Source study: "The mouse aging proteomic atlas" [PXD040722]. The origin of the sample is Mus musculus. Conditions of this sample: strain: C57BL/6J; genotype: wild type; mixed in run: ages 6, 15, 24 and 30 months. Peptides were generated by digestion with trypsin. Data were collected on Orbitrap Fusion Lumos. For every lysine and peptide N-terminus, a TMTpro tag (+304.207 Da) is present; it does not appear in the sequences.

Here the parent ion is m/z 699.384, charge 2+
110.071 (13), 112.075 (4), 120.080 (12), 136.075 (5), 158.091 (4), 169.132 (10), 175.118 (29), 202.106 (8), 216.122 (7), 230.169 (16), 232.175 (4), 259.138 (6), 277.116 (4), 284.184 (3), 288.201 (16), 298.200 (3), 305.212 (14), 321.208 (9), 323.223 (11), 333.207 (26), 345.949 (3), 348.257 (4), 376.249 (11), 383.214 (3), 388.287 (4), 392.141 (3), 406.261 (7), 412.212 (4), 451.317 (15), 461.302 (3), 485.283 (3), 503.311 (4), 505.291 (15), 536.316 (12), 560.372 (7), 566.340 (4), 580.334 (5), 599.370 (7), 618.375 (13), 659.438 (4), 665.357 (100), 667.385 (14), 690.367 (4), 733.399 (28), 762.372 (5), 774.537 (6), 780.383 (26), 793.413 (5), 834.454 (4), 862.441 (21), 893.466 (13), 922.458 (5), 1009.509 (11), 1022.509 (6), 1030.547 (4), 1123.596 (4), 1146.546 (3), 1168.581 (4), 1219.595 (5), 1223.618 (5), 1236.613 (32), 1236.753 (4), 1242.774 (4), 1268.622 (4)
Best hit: AELN[Deamidated]EFLTR
Probability correct: 0.99
Formula: C56[13C]7H101N13[15N]2O20
Calculated mass: 1396.7523 Da
Matched intensity: 52%
Cleavages seen: 7 of 8
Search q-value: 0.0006
Protein's organism: Mus musculus
Measured neutral mass: 1396.753 Da
Peaks accounted for:
- Imm-F, 120.080
- y1-NH3, 158.091
- y1, 175.118
- y2-NH3, 259.138
- int EF, 277.116
- whole tag, 305.212
- a1, 348.257
- b1, 376.249
- int N[Deamidated]EF, 392.141
- b2, 505.291
- y4, 536.316
- b3, 618.375
- y5, 665.357
- prec-H2O^2, 690.367
- b4, 733.399
- y6-H2O, 762.372
- y6, 780.383
- b5, 862.441
- y7, 893.466
- b6, 1009.509
- y8, 1022.509